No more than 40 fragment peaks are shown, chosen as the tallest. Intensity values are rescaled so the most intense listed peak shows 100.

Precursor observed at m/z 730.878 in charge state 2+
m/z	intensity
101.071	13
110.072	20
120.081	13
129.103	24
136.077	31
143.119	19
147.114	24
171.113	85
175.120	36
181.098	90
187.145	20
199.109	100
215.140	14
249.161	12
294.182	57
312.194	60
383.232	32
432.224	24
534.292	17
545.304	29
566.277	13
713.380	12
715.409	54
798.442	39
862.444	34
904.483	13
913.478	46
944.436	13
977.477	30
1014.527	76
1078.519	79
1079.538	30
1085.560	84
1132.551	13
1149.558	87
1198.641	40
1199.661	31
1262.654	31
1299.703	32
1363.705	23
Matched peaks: 199.109 (b(2)); 181.098 (b(2)-H2O); 1149.558 (y(10)); 171.113 (a(2)); 1085.560 (y(10)-CH4SO); 1078.519 (y(9)); 1014.527 (y(9)-CH4SO); 312.194 (b(3)); 294.182 (b(3)-H2O); 715.409 (y(6)); 913.478 (y(8)-CH4SO); 175.120 (y(1)); 862.444 (y(7)); 1299.703 (y(12)-CH4SO); 383.232 (b(4)); 1262.654 (y(11)); 977.477 (y(8)); 545.304 (y(4)); 432.224 (y(3)); 1363.705 (y(12)); 187.145 (internal-TL-CO); 215.140 (internal-TL); 101.071 (immonium Q); 566.277 (y(10)-H2O++); 1132.551 (y(10)-NH3)
Top hit: PTLATDM[Oxidation]GLLQER
Posterior probability: 99%
Close rivals: n/a
PTMs: oxidation on M7 | Elemental formula: C61H105N17O22S | Monoisotopic mass: 1459.7341 Da | Matched intensity: 78% | Bond coverage: 10 of 12 | Protein's organism: Saccharomyces cerevisiae | Specificity: one end was not made by the enzyme

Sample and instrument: Sample from Saccharomyces cerevisiae. Sample conditions: material: mitochondria; genotype: wild type; method: Orbitrap Exploris 480, DDA positive mode. The digesting enzyme was trypsin. MS2 fragmentation method: HCD.